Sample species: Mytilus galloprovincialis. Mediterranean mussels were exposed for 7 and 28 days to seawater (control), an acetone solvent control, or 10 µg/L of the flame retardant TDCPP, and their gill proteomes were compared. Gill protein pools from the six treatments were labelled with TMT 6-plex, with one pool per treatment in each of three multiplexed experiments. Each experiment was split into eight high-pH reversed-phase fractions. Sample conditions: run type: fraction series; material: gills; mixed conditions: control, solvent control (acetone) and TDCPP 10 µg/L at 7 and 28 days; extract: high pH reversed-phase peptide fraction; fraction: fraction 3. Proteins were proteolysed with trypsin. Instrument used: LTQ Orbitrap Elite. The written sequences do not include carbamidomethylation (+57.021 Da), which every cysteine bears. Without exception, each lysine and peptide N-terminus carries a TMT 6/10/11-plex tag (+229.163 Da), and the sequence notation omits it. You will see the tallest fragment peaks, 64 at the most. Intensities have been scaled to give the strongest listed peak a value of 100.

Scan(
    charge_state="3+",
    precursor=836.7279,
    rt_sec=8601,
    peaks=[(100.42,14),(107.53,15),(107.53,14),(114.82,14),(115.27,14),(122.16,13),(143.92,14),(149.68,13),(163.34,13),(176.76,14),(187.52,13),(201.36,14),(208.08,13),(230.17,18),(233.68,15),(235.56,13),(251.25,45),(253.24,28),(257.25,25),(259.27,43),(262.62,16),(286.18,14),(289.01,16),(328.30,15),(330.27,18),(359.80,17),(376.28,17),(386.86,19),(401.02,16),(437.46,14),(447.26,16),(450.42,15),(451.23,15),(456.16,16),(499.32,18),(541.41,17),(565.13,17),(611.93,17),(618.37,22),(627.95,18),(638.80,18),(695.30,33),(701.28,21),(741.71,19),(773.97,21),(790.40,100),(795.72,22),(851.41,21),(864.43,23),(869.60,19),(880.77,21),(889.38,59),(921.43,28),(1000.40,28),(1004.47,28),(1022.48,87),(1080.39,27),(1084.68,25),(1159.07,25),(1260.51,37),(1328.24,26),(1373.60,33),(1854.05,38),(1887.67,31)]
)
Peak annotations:
451.23: y3 +FER
695.30: y5 +ED
889.38: y7 +GH
1260.51: y10 +NEQ
1373.60: y11 +L
790.40: b5
921.43: b6 +M
1022.48: b7 +T
1000.40: y8-NH3
1004.47: b7-H2O
230.17: intact tag
Sequences that fit:
#1 TLCEGMTLLNEQGHEDFER (0.90)
Theoretical neutral mass: 2507.1624 Da
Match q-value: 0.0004
Source protein: Dynein axonemal heavy chain 7 (MGAL_10B016039, A0A8B6FCI2)
Protein positions: 1608-1626
Taxon: Mytilus galloprovincialis